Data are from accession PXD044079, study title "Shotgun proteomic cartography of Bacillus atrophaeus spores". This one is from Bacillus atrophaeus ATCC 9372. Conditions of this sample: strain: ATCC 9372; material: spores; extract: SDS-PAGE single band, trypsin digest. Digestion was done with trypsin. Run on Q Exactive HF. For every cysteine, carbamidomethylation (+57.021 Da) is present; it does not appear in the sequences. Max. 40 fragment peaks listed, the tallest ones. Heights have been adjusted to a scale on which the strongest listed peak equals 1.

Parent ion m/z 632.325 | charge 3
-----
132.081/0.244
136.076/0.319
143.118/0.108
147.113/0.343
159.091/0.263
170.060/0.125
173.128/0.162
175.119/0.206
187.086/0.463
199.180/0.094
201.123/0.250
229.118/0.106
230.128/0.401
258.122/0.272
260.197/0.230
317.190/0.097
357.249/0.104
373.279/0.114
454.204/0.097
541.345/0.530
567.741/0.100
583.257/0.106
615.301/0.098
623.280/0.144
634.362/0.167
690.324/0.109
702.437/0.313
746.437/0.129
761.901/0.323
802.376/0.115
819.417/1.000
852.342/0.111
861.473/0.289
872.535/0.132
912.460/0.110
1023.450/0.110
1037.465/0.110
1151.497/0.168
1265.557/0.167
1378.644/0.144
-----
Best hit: AWDNRYGCGLSIELLK (0.90)
Modifications: only the fixed ones
Molecular formula: C84H131N23O25S
Monoisotopic mass: 1893.9407 Da
Matched intensity: 50%
Protein's organism: Bacillus atrophaeus
Neutral mass: 1893.953 Da
Order taken from the database: N4-C8, G9-L10, S11-E13
Marked peaks:
ion	m/z
Imm-Y	136.076
y1	147.113
Imm-W	159.091
int. LS-CO	173.128
int. LS	201.123
a2	230.128
b2	258.122
y2	260.197
y3	373.279
y6	702.437
y13++	761.901
y14++	819.417
y8	872.535
y15++	912.460